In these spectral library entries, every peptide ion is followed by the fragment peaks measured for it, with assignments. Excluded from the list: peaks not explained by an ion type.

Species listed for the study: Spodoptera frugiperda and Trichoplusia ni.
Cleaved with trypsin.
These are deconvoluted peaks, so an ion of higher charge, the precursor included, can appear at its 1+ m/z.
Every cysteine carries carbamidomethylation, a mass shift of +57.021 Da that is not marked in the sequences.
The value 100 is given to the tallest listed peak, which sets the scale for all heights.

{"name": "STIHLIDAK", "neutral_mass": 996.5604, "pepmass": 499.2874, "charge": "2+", "m_z": [129.103,130.086,147.113,161.092,171.075,189.087,200.139,201.123,218.150,223.156,227.174,251.151,333.177,364.233,411.238,439.232,446.261,479.261,552.313,559.347,665.396,696.405,780.426,809.496], "intensity": [59,12,28,6,6,12,12,9,100,21,6,28,7,8,11,34,21,24,29,30,7,27,39,8], "annotation": ["y1-18","y1-17","y1","a2","b2-18","b2","y2-18","y2-17","y2","int(IH-28)","int(LI)","int(IH)","y3","int(IHL)","a4","b4","y4","int(HLID)","b5","y5","b6","y6","b7","y7"]}
Est. probability: 0.99

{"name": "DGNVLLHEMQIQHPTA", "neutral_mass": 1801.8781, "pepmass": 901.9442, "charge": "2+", "m_z": [171.113,173.056,191.103,199.107,235.119,266.125,287.099,288.156,358.172,386.166,407.205,425.214,454.234,482.224,499.251,526.205,596.285,749.391,878.437,925.472,1054.507,1137.540,1174.547,1191.557,1250.620,1304.646,1378.683,1417.723], "intensity": [6,5,18,30,29,6,78,82,35,47,30,19,10,10,27,8,8,21,55,8,17,71,7,71,57,20,100,8], "annotation": ["int(PT-28)","b2","y2","int(PT)","int(HP)","int(QH)","b3","y3","a4","b4","y4-18","y4","y8-18^2","b5-17","b5","int(HEMQ)","y10^2","b7","b8","y8","y9","b10","y10-17","y10","b11","y11","b12","y12"]}
Est. probability: 0.99

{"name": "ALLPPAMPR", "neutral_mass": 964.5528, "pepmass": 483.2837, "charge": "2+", "m_z": [141.102,157.134,169.097,175.119,183.149,185.129,211.145,255.149,272.173,298.213,474.250,571.303,668.355,781.439], "intensity": [1,11,2,4,3,17,1,1,2,1,2,48,100,6], "annotation": ["int(PA-28)","a2","int(PA)","y1","int(LP-28)","b2","int(LP)","y2-17","y2","b3","y4","y5","y6","y7"]}
Est. probability: 0.99